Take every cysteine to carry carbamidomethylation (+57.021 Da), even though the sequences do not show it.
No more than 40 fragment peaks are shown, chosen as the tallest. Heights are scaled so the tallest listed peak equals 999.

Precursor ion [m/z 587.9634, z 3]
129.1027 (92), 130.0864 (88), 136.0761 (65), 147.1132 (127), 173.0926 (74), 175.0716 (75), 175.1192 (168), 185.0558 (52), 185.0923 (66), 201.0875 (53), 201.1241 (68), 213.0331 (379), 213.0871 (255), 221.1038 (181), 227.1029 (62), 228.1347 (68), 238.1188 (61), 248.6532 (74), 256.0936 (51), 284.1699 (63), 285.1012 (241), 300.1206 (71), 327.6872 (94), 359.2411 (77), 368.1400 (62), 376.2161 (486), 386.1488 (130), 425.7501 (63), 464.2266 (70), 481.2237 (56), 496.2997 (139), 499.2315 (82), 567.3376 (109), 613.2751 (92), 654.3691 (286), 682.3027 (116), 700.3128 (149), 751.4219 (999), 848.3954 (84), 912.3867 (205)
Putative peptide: M[+15.9949]HTINSPDVPSAHAIR
ID confidence: 99%
Share of listed intensity explained: 78%
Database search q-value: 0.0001
Source protein: Probable galaptin lec-8 (lec-8, Q09610)
Position in protein: 1-16
What each peak is:
175.1192: y1
359.2411: y3
496.2997: y4
248.6532: y4++
567.3376: y5
284.1699: y5++
654.3691: y6
327.6872: y6++
751.4219: y7
376.2161: y7++
425.7501: y8++
285.1012: b2
386.1488: b3
499.2315: b4
613.2751: b5
700.3128: b6
912.3867: b8
221.1038: b2-CH4SO
368.1400: b3-H2O
481.2237: b4-H2O
682.3027: b6-H2O
848.3954: b8-CH4SO
185.0923: int. SP
213.0871: int. PD
228.1347: int. IN
300.1206: int. SPD
464.2266: int. PSAHA

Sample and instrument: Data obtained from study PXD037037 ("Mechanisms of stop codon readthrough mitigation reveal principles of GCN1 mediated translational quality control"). The study's record names Caenorhabditis elegans and Homo sapiens. Proteins were subjected to digestion with trypsin. How were the spectra acquired? On Q Exactive HF, using HCD.